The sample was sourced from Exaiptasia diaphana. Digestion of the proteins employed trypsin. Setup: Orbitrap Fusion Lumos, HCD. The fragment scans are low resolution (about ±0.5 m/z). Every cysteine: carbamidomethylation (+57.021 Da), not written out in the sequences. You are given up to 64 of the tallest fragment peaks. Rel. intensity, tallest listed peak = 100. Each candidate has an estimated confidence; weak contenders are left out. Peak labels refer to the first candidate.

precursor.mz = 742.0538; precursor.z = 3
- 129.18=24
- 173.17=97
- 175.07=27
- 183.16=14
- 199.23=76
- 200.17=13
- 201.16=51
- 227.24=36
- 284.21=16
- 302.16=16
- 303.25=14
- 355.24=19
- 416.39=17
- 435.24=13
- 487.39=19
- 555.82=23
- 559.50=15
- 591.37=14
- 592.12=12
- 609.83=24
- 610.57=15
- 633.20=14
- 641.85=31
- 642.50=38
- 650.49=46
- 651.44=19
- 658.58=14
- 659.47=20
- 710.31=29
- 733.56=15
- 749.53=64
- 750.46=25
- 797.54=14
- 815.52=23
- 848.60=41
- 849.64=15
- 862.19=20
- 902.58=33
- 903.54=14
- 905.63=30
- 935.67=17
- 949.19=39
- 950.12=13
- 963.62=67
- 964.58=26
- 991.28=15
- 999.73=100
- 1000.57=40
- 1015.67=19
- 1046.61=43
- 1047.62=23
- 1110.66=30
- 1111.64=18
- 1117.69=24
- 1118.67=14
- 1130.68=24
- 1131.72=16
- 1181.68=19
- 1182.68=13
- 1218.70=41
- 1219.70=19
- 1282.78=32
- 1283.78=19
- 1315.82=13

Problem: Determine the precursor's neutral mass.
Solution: Using (m/z − 1.00728) × 3, the mass is 2223.140 Da.

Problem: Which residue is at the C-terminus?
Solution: K = lysine.

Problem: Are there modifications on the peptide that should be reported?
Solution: None to report.

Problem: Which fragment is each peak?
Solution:
y3 +LRK	416.39
y5 +EN	659.47
y7 +GV	815.52
y8 +S	902.58
y9 +L	1015.67
y10 +D	1130.68
y12 +GK	1315.82
y12++	658.58
y15++ +EDY	862.19
y16++ +S	905.63
y17++ +S	949.19
y17+++	633.20
y18++ +T	999.73
b2 +LL	227.24
y1-H2O	129.18
a2	199.23
y14++ or y7-H2O	797.54
y8 iso1	903.54
y10 iso1	1131.72

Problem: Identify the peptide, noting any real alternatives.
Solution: LLTSSEDYGKDLSGVENLRK
Confidence: 99%

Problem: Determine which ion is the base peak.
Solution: At m/z 999.73: y18++, corresponding to the last 18 residues (TSSEDYGKDLSGVENLRK), charge 2+.

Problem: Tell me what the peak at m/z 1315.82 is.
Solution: That's y12 at m/z 1315.82, in other words the last 12 residues (GKDLSGVENLRK), charge 1+.

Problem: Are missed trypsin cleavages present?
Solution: Total missed: 2 (after K10 and R19).

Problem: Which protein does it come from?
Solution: Spectrin alpha chain (A0A913XIN2), residues 1731 to 1750.